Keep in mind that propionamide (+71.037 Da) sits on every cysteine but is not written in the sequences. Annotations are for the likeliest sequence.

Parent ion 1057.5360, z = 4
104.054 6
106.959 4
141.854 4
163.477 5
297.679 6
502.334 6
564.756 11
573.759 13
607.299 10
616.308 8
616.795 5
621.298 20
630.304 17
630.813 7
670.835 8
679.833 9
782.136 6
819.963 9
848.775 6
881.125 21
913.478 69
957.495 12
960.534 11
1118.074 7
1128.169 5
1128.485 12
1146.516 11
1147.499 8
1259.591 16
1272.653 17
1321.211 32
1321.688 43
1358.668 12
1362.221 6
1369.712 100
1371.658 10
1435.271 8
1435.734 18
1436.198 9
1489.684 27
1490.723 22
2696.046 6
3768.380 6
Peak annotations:
y4: 502.334
y23²⁺: 1272.653
y23³⁺: 848.775
y24³⁺: 881.125
y25²⁺: 1369.712
y25³⁺: 913.478
b10: 1146.516
b10²⁺: 573.759
b11: 1259.591
b11²⁺: 630.304
b12: 1358.668
b12²⁺: 679.833
b13: 1489.684
b10-H2O: 1128.485
b10-H2O²⁺: 564.756
b11-H2O²⁺: 621.298
b12-H2O²⁺: 670.835
imm(M): 104.054
Peptide: AEVDDREPFSIVMPPPNVTGQLHMGHALDNTLQDILTR
ID confidence: 60%
Precursor neutral mass: 4226.115 Da

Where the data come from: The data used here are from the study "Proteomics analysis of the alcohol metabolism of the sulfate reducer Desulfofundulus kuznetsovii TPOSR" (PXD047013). The sample derives from Desulfofundulus sp. TPOSR. Proteolysis was carried out with trypsin. How were the spectra acquired? On Orbitrap Exploris 480, using HCD.